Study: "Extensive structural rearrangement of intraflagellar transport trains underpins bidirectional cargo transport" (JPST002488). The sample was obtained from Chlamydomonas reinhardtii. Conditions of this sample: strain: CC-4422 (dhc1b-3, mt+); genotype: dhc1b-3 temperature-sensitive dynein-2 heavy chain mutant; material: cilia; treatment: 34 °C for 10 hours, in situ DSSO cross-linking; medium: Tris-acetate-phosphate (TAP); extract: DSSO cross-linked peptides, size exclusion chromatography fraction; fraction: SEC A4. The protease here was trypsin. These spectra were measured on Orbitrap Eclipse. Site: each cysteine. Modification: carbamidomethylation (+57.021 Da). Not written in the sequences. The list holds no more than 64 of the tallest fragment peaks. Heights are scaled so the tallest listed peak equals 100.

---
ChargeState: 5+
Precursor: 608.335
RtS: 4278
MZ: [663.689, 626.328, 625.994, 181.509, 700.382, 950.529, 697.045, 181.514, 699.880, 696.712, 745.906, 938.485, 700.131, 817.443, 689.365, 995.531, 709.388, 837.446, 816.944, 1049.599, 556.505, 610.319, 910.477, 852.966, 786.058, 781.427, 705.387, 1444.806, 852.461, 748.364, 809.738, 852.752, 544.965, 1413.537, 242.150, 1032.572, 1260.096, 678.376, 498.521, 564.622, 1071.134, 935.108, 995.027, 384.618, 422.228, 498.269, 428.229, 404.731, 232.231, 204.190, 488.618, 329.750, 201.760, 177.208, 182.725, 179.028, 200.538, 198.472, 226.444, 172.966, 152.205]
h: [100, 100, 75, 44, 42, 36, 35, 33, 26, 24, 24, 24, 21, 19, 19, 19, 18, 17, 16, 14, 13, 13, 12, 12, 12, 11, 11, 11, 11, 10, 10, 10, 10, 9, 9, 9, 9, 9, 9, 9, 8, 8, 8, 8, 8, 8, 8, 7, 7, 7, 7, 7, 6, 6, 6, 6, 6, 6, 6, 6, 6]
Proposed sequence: AGLPDGVLNLVLGDAAAIGHELVHSDTVRK
Match probability: 90%
PTMs: none | Theoretical neutral mass: 3036.6356 Da | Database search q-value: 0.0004 | Taxon: Chlamydomonas reinhardtii | Residues the ladder does not order: A1-L3, P4-V7, L8-N9, G13-D14, G19-H24, S25-K30
Peak annotations: 242.15 [b(3)+], 544.97 [y(15)+++], 610.32 [b(7)+], 625.99 [y(18)+++], 626.33 [y(18)+++ iso1], 663.69 [y(19)+++], 689.37 [y(12)++], 696.71 [y(20)+++], 697.05 [y(20)+++ iso1], 705.39 [y(6)+], 745.91 [y(13)++], 781.43 [y(14)++], 816.94 [y(15)++], 817.44 [y(15)++ iso1], 837.45 [b(9)+], 852.46 [y(16)++], 852.97 [y(16)++ iso1], 938.49 [y(18)++], 950.53 [b(10)+], 995.03 [y(19)++], 995.53 [y(19)++ iso1], 1032.57 [b(11)-NH3+], 1049.60 [b(11)+]